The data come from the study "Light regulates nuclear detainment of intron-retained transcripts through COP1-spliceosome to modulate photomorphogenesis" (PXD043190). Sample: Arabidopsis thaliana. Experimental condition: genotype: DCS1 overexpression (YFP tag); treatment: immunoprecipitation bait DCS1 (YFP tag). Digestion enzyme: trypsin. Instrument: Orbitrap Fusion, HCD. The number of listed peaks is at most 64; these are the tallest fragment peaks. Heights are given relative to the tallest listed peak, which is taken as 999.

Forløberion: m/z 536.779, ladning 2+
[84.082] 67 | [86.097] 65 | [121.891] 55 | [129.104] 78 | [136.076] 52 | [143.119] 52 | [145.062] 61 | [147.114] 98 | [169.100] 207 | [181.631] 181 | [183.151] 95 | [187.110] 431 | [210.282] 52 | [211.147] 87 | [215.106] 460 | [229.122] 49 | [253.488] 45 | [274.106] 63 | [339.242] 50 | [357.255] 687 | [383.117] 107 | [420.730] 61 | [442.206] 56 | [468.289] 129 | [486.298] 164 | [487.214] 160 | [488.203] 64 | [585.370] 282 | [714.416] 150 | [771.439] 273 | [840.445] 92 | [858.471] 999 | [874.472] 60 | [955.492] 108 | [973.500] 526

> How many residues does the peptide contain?
10 residues long.

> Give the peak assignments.
147.114 y1, 357.255 y3, 486.298 y4, 585.370 y5, 714.416 y6, 771.439 y7, 858.471 y8, 973.500 y9, 215.106 b2, 488.203 b5, 129.104 y1-H2O, 339.242 y3-H2O, 468.289 y4-H2O, 420.730 y8-H2O++, 955.492 y9-H2O, 187.110 a2, 145.062 internal SG, 183.151 internal PI-CO, 211.147 internal PI, 229.122 internal EV, 274.106 internal SGE, 84.082 imm. K-NH3, 86.097 imm. L/I

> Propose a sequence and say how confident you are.
VDSGEVEPIK (secure, 99%)

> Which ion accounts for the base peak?
Assignment for m/z 858.471: y8, i.e. the last 8 residues (SGEVEPIK), charge 1+.

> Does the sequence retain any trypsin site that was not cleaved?
Missed sites: 0.

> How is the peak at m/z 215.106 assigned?
Ion b2 is the peak at m/z 215.106: the first 2 residues (VD), charge 1+.

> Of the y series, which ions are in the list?
y1, y3, y4, y5, y6, y7, y8 and y9.